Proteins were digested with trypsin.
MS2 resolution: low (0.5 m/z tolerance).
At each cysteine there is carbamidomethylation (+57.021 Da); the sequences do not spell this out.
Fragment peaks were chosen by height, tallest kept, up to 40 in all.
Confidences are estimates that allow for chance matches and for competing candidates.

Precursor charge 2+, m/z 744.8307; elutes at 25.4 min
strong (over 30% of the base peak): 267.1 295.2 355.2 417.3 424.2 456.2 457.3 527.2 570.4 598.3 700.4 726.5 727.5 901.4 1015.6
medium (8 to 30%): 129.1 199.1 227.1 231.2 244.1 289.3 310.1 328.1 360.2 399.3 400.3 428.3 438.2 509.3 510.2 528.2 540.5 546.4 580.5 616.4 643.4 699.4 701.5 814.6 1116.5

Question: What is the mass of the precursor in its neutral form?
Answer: Computed: 1487.647 Da. Method: (m/z − 1.00728) × 2.

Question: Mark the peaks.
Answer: 360.2 y3 +GQR | 457.3 y4 +P | 570.4 y5 +L | 699.4 y6 +E | 814.6 y7 +D | 901.4 y8 +S | 1015.6 y9 +N | 1116.5 y10 +T | 227.1 b2-H2O | 355.2 b3-H2O | 456.2 b4-H2O

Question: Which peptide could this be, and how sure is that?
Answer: EDQTNSDELPGQR 0.99

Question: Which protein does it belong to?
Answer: Surfeit locus protein 2 (Surf2, P09926), residues 136 to 148.

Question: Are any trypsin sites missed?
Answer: Zero.

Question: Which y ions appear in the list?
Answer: y3, y4, y5, y6, y7, y8, y9 and y10.